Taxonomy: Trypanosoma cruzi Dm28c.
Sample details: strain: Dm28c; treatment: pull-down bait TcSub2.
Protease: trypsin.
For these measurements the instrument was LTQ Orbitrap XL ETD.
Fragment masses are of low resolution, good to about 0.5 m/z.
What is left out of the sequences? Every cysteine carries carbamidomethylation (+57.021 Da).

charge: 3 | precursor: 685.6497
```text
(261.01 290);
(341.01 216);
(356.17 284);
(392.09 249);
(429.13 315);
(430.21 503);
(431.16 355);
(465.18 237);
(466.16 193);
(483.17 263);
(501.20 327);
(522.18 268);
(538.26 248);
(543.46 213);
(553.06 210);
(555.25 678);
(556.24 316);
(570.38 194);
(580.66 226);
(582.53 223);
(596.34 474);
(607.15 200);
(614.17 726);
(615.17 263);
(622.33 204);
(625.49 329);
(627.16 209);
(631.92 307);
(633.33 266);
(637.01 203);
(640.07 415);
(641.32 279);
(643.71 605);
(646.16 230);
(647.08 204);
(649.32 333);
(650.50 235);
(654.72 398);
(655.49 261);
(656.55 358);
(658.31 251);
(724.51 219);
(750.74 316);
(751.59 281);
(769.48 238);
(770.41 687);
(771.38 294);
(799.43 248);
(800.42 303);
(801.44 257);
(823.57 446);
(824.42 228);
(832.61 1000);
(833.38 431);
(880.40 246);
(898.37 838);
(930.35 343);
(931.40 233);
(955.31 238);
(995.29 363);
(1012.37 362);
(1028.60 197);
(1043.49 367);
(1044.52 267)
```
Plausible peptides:
#1 [+42.0106]-ELTDISTQLNQSQYMNQ [probable]
Modified residues: acetylation on the N-terminus; Formula: C85H135N23O34S; Precursor error: +0.5 ppm; Intensity explained: 45%; Cleavages seen: 9 of 16; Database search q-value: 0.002; Organism: Trypanosoma cruzi; Neutral mass: 2053.927 Da; Order not fixed by the main ion series: E1-D4, S6-Q8, S12-Q13, N16-Q17
Peak annotations:
  261.01 y2
  392.09 y3
  483.17 b4-H2O
  501.20 b4
  522.18 b9 2+
  555.25 y4
  556.24 y4 M+1
  570.38 b10-H2O 2+
  614.17 b5
  615.17 b5 M+1
  643.71 b11 2+
  750.74 b13 2+
  770.41 y6
  771.38 y6 M+1
  823.57 b14-H2O 2+
  832.61 b14 2+
  898.37 y7
  930.35 b8
  931.40 b8 M+1
  1012.37 y8
  1043.49 b9
  1044.52 b9 M+1